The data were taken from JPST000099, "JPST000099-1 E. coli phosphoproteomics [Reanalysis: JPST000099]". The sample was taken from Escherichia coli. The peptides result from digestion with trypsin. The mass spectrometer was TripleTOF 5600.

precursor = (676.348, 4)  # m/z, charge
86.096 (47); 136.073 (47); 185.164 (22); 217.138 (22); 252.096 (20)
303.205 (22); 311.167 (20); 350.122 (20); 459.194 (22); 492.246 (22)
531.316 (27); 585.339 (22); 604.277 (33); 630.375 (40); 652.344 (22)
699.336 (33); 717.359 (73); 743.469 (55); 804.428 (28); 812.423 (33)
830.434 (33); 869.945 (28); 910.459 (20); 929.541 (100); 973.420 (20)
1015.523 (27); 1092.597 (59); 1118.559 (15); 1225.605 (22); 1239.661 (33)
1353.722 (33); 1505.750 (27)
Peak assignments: y3+ +GVK 303.205, y5+ +DL 531.316, y6+ +V 630.375, y7+ +L 743.469, y9+ +GE 929.541, y10+ +Y 1092.597, y11+ +F 1239.661, y12+ +N 1353.722, b5+ 604.277, b6+ +I 717.359, b7+ +L 830.434, b4-NH3+ 459.194, b6-H2O+ 699.336, b7-H2O+ 812.423, immonium L/I 86.096, immonium Y 136.073
Match: QAEFQILYGEGINFYGELVDLGVK
Match probability: 0.90
Close rivals: none found
Mods: none; Calculated mass: 2701.3639 Da; Matched intensity: 66%; Bonds covered: 11 of 23; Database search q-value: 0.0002; Protein's organism: Escherichia coli; Stretches of unproven order: Q1-Q5, Y8-I12, G16-E17, D20-L21, G22-K24